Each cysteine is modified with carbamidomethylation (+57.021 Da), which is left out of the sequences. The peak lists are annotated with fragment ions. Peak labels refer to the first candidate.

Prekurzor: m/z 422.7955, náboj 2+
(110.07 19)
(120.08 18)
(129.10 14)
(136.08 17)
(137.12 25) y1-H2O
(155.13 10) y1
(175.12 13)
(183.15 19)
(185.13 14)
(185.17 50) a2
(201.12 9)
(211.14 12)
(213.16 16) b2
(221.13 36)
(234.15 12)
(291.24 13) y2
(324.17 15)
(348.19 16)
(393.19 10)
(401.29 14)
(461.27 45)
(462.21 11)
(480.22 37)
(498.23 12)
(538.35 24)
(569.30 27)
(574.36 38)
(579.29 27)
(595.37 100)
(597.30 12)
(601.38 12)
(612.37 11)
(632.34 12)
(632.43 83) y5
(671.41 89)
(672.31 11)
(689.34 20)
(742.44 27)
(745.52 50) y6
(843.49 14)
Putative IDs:
* VLDILK(+8)K(+8) - 98%
PTMs: a heavy SILAC label on K6 and a heavy SILAC label on K7
Calculated mass: 843.5764 Da
Intensity explained: 24%
From protein: Ataxin-10 (ATXN10, Q9UBB4)
Taxon: Homo sapiens
Order taken from the database: D3-L5

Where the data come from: The sample under study is from Homo sapiens. The study identifies proteins that interact with PD-1 in Jurkat T cells expressing Twin-Strep-tagged PD-1 after contact with SILAC heavy-labelled Raji B cells, expressing or lacking PD-L1, that present the superantigen SEE. Cells were analysed before stimulation and after 2 min of stimulation, in three independent replicates. Sample conditions: strain: Jurkat T cells with heavy-labelled Raji B cells; material: PD-1-OST affinity-purified complexes from cell lysate; extract: Strep-Tactin affinity purification. The peptides result from digestion with trypsin. The mass spectrometer was Orbitrap Fusion Lumos. Note that fragments of known charge are reported as if singly charged.